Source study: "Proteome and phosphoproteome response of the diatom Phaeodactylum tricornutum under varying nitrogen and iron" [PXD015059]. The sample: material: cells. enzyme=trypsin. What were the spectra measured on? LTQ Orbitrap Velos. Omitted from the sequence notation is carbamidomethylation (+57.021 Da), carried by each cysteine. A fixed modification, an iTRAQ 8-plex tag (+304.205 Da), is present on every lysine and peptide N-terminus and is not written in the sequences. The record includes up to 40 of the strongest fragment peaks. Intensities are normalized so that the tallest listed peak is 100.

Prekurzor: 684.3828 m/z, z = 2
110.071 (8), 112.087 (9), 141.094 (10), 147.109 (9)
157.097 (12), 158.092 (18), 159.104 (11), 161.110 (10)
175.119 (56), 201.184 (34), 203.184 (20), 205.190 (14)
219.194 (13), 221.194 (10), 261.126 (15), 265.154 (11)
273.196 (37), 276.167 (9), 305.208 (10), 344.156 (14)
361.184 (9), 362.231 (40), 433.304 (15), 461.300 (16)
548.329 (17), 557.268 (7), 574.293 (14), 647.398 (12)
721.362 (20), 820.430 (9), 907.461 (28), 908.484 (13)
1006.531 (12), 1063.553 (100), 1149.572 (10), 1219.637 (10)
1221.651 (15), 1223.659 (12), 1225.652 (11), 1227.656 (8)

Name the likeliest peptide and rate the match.
GVSVFGGVGER
How sure: firm

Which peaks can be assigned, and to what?
175.119: y1+ +R | 361.184: y3+ +GE | 574.293: y6+ +GGV | 721.362: y7+ +F | 820.430: y8+ +V | 907.461: y9+ +S | 1006.531: y10+ +V | 362.231: b1+ +G | 461.300: b2+ +V | 548.329: b3+ +S | 647.398: b4+ +V | 158.092: y1-NH3+ | 344.156: y3-NH3+ | 557.268: y6-NH3+ | 433.304: a2+ | 157.097: GV internal | 112.087: imm R-NH3

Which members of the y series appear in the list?
y1, y3, y6, y7, y8, y9 and y10.

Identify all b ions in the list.
b1, b2, b3 and b4.

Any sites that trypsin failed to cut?
None were missed.

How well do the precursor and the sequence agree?
Using the theoretical m/z of 684.3829, one obtains an error of -0.1 ppm.